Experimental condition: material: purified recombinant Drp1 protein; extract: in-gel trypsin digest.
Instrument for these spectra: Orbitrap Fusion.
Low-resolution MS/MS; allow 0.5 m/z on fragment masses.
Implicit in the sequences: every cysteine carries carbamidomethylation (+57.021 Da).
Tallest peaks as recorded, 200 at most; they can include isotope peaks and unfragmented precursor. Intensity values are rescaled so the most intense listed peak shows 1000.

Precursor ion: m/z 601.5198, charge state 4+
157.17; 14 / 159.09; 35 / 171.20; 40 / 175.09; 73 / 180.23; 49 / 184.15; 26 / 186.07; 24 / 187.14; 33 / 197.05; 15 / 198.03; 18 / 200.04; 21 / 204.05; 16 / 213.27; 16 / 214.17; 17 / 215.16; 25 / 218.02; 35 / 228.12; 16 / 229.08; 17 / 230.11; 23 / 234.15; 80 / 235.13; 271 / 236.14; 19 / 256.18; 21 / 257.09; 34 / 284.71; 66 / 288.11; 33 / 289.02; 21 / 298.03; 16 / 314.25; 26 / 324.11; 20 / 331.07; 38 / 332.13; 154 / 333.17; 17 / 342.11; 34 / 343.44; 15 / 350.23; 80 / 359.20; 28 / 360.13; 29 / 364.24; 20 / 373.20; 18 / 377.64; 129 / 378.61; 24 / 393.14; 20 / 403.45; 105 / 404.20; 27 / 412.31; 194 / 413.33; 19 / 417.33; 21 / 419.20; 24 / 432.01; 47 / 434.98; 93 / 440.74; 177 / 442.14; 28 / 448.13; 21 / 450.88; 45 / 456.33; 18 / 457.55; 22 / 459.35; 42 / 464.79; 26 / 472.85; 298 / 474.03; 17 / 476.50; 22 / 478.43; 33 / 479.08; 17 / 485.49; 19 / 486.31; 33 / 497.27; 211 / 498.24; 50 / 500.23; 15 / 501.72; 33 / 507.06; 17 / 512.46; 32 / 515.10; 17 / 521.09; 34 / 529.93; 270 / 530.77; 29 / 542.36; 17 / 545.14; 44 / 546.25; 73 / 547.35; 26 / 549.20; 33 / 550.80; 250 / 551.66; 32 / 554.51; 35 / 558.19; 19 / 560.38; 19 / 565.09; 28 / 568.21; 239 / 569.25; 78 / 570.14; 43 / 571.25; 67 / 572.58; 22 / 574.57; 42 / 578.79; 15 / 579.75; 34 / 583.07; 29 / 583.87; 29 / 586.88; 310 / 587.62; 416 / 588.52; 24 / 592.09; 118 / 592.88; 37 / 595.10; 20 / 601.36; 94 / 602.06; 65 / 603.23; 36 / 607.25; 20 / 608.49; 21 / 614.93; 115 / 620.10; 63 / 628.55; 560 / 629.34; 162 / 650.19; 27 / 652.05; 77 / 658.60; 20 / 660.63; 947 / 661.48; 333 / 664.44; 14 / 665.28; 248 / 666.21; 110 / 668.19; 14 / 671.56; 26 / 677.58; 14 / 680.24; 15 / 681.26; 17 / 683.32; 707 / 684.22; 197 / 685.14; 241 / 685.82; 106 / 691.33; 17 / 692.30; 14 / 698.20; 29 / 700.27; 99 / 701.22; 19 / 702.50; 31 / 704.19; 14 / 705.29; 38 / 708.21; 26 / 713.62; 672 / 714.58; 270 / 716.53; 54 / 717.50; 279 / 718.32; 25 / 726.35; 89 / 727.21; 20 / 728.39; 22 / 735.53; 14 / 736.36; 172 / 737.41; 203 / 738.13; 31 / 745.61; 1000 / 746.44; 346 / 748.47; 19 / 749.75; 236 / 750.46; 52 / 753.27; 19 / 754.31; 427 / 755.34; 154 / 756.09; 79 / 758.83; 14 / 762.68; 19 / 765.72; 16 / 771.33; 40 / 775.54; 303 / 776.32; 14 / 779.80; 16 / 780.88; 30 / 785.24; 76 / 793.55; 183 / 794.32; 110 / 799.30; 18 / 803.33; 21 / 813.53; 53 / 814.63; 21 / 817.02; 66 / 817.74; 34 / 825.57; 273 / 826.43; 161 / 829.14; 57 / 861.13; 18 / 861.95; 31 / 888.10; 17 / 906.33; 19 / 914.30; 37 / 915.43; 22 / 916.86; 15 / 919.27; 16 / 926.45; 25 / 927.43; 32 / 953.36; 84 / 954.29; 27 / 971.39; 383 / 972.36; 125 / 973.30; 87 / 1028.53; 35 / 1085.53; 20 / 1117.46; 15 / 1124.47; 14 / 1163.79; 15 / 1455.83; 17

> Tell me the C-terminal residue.
R, that is, arginine.

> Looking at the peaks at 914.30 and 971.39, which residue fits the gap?
Gap of 57.09 observed, consistent with residue mass 57.02 for glycine (G).

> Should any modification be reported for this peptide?
Yes, this peptide carries oxidation on M11.

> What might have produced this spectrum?
HPDFADACGLM[+15.9949]NNNIEEQRR
Certainty: 99%
Alternatives: none close

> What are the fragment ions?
{"175.09": "y1", "235.13": "b2", "314.25": "y2-NH3", "332.13": "b3-H2O", "350.23": "b3", "377.64": "b7²⁺", "440.74": "y10³⁺", "459.35": "y3", "497.27": "b4", "498.24": "b4 13C", "529.93": "y8²⁺", "550.80": "y13³⁺", "568.21": "b5", "569.25": "b5 13C", "586.88": "y9²⁺", "660.63": "y10²⁺", "665.28": "b6-H2O", "666.21": "b6-H2O 13C", "683.32": "b6", "684.22": "b6 13C", "700.27": "y5-NH3", "701.22": "y5-NH3 13C", "726.35": "a7", "736.36": "b7-H2O or y12-H2O²⁺", "745.61": "y12²⁺", "754.31": "b7", "755.34": "b7 13C", "825.57": "y13²⁺", "914.30": "b8", "915.43": "b8 13C", "927.43": "y7-NH3", "953.36": "b9-H2O", "954.29": "b9-H2O 13C", "971.39": "b9", "972.36": "b9 13C"}

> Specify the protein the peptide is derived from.
Dynamin-1-like protein (DNM1L, O00429), residues 498 to 517.